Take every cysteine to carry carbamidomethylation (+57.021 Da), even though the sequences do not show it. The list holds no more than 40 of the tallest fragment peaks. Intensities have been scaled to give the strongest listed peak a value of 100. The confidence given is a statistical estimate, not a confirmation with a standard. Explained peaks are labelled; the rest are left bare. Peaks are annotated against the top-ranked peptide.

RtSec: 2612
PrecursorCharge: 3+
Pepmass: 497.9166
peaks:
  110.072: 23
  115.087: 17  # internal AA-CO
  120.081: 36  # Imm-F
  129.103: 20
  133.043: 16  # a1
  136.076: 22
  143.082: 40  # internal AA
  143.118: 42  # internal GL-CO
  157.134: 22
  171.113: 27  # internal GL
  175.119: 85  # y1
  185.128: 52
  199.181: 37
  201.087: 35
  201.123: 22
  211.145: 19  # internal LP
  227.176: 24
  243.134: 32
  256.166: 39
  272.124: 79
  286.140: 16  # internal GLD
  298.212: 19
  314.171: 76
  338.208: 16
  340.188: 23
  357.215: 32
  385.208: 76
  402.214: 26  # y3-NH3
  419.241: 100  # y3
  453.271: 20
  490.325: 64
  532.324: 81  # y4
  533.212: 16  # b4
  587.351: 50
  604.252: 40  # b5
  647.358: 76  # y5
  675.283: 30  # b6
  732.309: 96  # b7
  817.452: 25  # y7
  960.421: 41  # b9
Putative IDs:
1) CRDTAAGLDLPFR [99%]
Mass error: -1.4 ppm; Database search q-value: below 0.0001; Neutral mass: 1490.728 Da; Stretches of unproven order: C1-T4, P11-F12

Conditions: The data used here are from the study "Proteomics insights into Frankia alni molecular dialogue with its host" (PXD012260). Organism of origin: Frankia alni ACN14a. Proteolysis was carried out with trypsin. Measurements were performed with Q Exactive as the instrument.